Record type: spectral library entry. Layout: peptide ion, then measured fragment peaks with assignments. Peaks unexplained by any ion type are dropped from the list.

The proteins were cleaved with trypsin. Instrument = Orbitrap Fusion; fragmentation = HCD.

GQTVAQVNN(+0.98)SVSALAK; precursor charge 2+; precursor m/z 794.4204
(169.061, 0.21) = b2-NH3, (186.087, 0.43) = b2, (200.103, 0.19) = int AQ, (201.124, 0.15) = y2-NH3, (218.150, 0.22) = y2
(269.125, 0.88) = b3-H2O, (270.109, 0.08) = b3-NH3, (272.160, 0.11) = int TVA, (287.135, 0.44) = b3, (299.171, 0.15) = int VAQ
(331.235, 0.14) = y3, (342.178, 0.08) = int QVN, (368.193, 0.43) = b4-H2O, (386.204, 0.11) = b4, (400.219, 0.10) = int QTVA
(402.272, 0.12) = y4, (439.230, 0.13) = b5-H2O, (457.241, 0.11) = b5, (489.304, 0.33) = y5, (567.285, 0.08) = b6-H2O
(588.375, 0.14) = y6, (675.404, 0.58) = y7, (790.431, 0.44) = y8, (887.451, 0.09) = y9-NH3, (904.473, 1.00) = y9
(1003.542, 0.74) = y10, (1113.593, 0.10) = y11-H2O, (1114.577, 0.37) = y11-NH3, (1131.600, 0.24) = y11, (1185.614, 0.15) = y12-NH3
(1202.637, 0.92) = y12, (1301.705, 0.16) = y13, (1402.752, 0.10) = y14
Assignment confidence: 98%

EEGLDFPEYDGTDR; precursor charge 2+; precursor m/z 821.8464
(175.119, 0.15) = y1, (231.098, 0.10) = a2, (241.082, 0.18) = b2-H2O, (259.094, 0.09) = b2, (286.140, 0.19) = int GLD
(448.216, 0.46) = y4, (505.194, 0.10) = int PEYD, (526.213, 0.12) = b5-H2O, (563.241, 0.07) = y5, (726.304, 0.11) = y6
(935.390, 0.09) = y8-NH3, (952.405, 1.00) = y8, (1099.479, 0.23) = y9, (1100.477, 0.28) = y9 isotope, (1214.497, 0.41) = y10
Assignment confidence: 99%

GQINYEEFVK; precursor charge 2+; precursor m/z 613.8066
(120.081, 0.10) = imm. F, (129.102, 0.21) = y1-H2O, (130.086, 0.09) = y1-NH3, (136.076, 0.11) = imm. Y, (147.113, 0.20) = y1
(158.092, 0.05) = a2, (169.061, 0.52) = b2-NH3, (186.087, 1.00) = b2, (228.134, 0.08) = int IN, (246.181, 0.12) = y2
(249.124, 0.03) = int EF-CO, (250.118, 0.06) = int NY-CO, (259.093, 0.05) = int EE, (277.118, 0.03) = int EF, (278.114, 0.10) = int NY
(293.114, 0.08) = int YE, (299.171, 0.07) = b3, (393.250, 0.19) = y3, (406.161, 0.07) = int EEF, (407.157, 0.09) = int NYE
(422.156, 0.10) = int YEE, (504.285, 0.04) = y4-H2O, (522.293, 0.16) = y4, (536.200, 0.13) = int NYEE, (569.226, 0.04) = int YEEF
(576.290, 0.03) = y9-H2O^2, (576.791, 0.03) = y9-H2O^2 isotope, (633.327, 0.05) = y5-H2O, (651.336, 0.23) = y5, (814.398, 0.27) = y6
(911.416, 0.11) = y7-NH3, (928.442, 0.52) = y7, (1041.526, 0.31) = y8
Assignment confidence: 99%

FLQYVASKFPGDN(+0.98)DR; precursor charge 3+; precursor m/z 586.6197
(175.119, 0.24) = y1, (216.134, 0.17) = int SK, (233.165, 0.68) = a2, (235.144, 0.19) = int YV-CO, (242.150, 0.15) = int LQ
(261.160, 0.21) = b2, (263.139, 0.15) = int YV, (287.171, 0.13) = int ASK, (290.147, 0.87) = y2, (292.130, 0.12) = int QY
(337.641, 0.34) = y6^2, (389.218, 0.18) = b3, (391.199, 0.17) = int QYV, (405.173, 0.35) = y3, (475.223, 0.13) = y8^2
(554.258, 0.12) = y10^2, (577.224, 0.21) = y5, (603.791, 0.15) = y11^2, (674.275, 1.00) = y6, (685.327, 0.19) = y12^2
(740.847, 0.23) = y13-NH3^2, (749.354, 0.20) = y13^2, (821.346, 0.49) = y7, (949.438, 0.14) = y8, (1036.469, 0.14) = y9
(1107.503, 0.18) = y10
Assignment confidence: 99%

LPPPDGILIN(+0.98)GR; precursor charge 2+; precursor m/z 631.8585
(167.118, 0.04) = int PP-CO, (175.119, 0.07) = y1, (183.149, 0.41) = a2, (195.112, 0.06) = int PP, (211.144, 0.22) = b2
(232.140, 0.47) = y2, (347.167, 0.07) = y3, (478.265, 0.22) = y9^2, (480.249, 0.03) = int PPDGI, (526.791, 1.00) = y10^2
(573.336, 0.09) = y5, (575.317, 0.38) = y11^2, (593.330, 0.04) = int PPDGIL, (743.442, 0.36) = y7, (858.469, 0.19) = y8
(955.522, 0.47) = y9, (1034.561, 0.09) = y10-H2O, (1035.547, 0.04) = y10-NH3, (1052.575, 0.99) = y10
Assignment confidence: 99%